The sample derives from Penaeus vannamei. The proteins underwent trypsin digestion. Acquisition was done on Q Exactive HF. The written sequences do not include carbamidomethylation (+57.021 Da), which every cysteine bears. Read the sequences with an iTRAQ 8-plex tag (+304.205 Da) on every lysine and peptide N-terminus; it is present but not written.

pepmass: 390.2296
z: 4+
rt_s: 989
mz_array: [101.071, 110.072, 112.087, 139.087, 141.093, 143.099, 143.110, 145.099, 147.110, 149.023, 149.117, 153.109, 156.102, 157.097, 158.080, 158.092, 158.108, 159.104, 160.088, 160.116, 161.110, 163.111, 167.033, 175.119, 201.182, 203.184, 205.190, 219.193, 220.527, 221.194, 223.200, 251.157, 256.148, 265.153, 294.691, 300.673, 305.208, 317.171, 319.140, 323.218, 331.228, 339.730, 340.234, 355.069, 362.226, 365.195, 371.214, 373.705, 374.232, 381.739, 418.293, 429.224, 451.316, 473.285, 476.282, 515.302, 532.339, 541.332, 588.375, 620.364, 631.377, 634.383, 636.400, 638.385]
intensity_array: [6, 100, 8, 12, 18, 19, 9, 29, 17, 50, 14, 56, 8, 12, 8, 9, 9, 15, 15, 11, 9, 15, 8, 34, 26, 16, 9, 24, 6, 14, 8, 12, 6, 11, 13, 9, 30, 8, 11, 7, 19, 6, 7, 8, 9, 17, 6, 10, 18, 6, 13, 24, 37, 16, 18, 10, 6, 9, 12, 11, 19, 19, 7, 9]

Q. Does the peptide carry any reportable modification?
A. Negative.

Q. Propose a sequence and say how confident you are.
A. SHAEQLHK - secure, 99%

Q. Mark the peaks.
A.
101.071 Q immonium
110.072 H immonium
256.148 b2-H2O++
265.153 b2++
294.691 y2++
300.673 b3++
365.195 b4++
429.224 b5++
451.316 y1
515.302 y6++
588.375 y2